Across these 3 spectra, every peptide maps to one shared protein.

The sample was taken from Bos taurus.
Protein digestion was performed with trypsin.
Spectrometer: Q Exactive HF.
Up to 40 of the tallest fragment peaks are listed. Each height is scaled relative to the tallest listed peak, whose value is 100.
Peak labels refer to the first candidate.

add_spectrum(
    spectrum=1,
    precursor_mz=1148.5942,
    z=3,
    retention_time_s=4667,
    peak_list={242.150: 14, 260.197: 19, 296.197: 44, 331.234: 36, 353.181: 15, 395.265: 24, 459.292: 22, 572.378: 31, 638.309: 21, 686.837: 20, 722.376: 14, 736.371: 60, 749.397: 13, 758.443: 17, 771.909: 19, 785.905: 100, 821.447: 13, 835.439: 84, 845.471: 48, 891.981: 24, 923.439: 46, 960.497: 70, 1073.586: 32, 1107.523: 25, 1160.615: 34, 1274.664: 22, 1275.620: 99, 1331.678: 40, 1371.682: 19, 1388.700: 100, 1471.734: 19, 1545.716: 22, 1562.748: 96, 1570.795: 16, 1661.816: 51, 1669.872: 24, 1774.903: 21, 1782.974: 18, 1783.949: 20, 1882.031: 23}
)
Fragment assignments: {"b(2)": 242.150, "y(2)": 260.197, "int(PVV)": 296.197, "y(3)": 331.234, "int(PSPA)": 353.181, "int(PVVV)": 395.265, "y(4)": 459.292, "y(5)": 572.378, "b(12)(2+)": 638.309, "b(13)(2+)": 686.837, "b(14)(2+)": 736.371, "b(7)": 749.397, "y(7)": 758.443, "b(15)(2+)": 785.905, "b(16)(2+)": 835.439, "y(8)": 845.471, "b(17)(2+)": 891.981, "b(8)": 923.439, "y(9)": 960.497, "y(10)": 1073.586, "b(10)": 1107.523, "y(11)": 1160.615, "y(12)": 1274.664, "b(12)": 1275.620, "y(13)": 1331.678, "y(14)-17": 1371.682, "y(14)": 1388.700, "b(14)": 1471.734, "y(15)-17": 1545.716, "y(15)": 1562.748, "b(15)": 1570.795, "y(16)": 1661.816, "b(16)": 1669.872, "y(17)": 1774.903, "b(18)": 1882.031}
Best match: LQAEGHLC[Propionamide]PSPAPVVVIVC[Propionamide]GGNSIDSGELQALK, probability 99%

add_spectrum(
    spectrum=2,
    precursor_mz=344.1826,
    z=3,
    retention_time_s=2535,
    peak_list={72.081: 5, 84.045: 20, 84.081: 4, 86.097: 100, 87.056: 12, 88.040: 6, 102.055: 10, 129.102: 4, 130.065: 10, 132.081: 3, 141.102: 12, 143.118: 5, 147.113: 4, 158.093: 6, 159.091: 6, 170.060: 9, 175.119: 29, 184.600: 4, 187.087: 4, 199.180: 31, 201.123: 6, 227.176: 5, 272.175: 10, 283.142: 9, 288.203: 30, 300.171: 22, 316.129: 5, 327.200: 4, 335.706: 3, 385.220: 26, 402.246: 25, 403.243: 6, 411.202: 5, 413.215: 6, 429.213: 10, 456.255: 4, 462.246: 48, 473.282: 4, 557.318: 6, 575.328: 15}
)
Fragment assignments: {"imm. E-18": 84.045, "imm. L/I": 86.097, "imm. N": 87.056, "imm. E": 102.055, "y(1)-17": 158.093, "imm. W": 159.091, "y(1)": 175.119, "a(2)": 272.175, "y(2)": 288.203, "b(2)": 300.171, "int(WE)": 316.129, "y(3)-17": 385.220, "y(3)": 402.246, "b(3)-18": 411.202, "b(3)": 429.213, "y(4)-17": 456.255, "y(4)": 473.282}
Best match: IWEEANLR, probability 98%

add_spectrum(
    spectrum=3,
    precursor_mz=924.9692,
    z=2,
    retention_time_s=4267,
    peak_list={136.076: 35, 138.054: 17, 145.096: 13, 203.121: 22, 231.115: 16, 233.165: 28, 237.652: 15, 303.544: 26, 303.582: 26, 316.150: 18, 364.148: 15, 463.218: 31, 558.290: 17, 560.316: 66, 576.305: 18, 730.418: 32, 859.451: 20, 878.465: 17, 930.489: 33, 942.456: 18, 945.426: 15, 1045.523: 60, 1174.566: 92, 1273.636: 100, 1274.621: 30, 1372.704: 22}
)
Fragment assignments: {"a(2)": 233.165, "int(SEV)": 316.150, "int(FSE)": 364.148, "int(FSEV)": 463.218, "b(5)-18": 558.290, "y(5)": 560.316, "b(5)": 576.305, "y(7)": 730.418, "y(8)": 859.451, "y(9)": 930.489, "y(10)": 1045.523, "y(11)": 1174.566, "y(12)": 1273.636, "y(13)": 1372.704}
Best match: IFSEVVEDAEAVSAVQR, probability 99%

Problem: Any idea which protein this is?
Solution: L-serine deaminase (SDSL, A5PKH5).

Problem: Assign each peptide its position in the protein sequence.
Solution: IWEEANLR (119-126), IFSEVVEDAEAVSAVQR (247-263), LQAEGHLCPSPAPVVVIVCGGNSIDSGELQALK (291-323).

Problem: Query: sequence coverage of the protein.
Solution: covered=58; length=329 residues; coverage=18%